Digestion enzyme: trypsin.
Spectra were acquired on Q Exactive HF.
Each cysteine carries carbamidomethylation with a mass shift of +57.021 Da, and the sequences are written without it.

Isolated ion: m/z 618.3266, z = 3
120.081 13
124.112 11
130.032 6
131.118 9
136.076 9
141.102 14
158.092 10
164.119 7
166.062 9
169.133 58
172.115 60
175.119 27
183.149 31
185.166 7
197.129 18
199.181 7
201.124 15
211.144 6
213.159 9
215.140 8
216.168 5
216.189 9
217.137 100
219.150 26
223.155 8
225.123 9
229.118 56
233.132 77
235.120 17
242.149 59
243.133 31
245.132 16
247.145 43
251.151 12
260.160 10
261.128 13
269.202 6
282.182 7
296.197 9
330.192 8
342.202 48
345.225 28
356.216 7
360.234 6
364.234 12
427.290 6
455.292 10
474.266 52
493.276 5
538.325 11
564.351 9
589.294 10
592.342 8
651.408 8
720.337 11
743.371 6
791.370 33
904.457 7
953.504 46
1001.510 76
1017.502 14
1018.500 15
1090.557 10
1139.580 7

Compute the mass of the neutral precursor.
1851.958 Da; that is (m/z − 1.00728) times 3.

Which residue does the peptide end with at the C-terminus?
It is arginine (R).

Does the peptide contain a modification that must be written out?
Yes. Modification entry: oxidation on M1.

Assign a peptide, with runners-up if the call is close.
{"M[Oxidation]IVELIHPIAMDEGLR": "98%"}

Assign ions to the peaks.
a2 (233.132) | y9 (1001.510) | y4 (474.266) | IVE internal (342.202) | y7 (791.370) | y3 (345.225) | y1 (175.119) | b2-64 (197.129) | b2 (261.128) | LIH internal (364.234) | y6 (720.337) | b5-64 (538.325) | y1-17 (158.092) | y5 (589.294) | b3-64 (296.197) | b6-64 (651.408) | ELI internal (356.216) | PIA internal (282.182) | y8 (904.457) | ELIH internal (493.276)

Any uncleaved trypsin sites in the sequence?
No missed sites.

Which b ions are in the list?
b2.

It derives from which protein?
Elongation factor Tu (tufB, B4F1I0, Proteus mirabilis), residues 359 to 374.

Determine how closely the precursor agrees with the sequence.
By calculation the m/z is 618.3268, which means an error of -0.4 ppm.